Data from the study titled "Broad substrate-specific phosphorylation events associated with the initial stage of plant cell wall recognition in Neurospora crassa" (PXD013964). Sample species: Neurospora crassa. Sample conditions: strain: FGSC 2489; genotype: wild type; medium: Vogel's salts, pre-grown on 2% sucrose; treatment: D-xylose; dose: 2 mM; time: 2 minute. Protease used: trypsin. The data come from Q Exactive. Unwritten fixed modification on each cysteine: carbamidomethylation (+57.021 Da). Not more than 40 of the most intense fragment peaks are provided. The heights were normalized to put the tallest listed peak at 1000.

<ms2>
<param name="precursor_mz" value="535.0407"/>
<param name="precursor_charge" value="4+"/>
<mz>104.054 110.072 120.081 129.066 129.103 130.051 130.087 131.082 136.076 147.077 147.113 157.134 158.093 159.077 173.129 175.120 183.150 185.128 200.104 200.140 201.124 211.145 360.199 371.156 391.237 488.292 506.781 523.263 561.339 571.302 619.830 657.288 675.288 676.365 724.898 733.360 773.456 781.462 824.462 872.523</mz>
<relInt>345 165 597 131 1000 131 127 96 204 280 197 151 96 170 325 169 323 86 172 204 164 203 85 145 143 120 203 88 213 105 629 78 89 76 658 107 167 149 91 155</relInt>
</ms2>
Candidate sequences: {"TGMTVAKPLPEGEEGVRIPR": "90%"}
Modified residues: none
Elemental formula: C92H157N27O29S
Monoisotopic mass: 2136.1361 Da
Share of listed intensity explained: 31%
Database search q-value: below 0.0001
Protein match: Uridine nucleosidase Urh1 (NCU02055, Q7SDE3)
Measured neutral mass: 2136.134 Da
Stretches of unproven order: T1-G2, M3-V5, A6-K7, G12-P19
Fragment assignments:
ion	m/z
Imm-M	104.05
a2	131.08
y1-NH3	158.09
b2	159.08
y1	175.12
y9++	506.78
y10++	571.30
y11++	619.83
y12++	676.37
y13++	724.90
y15++	824.46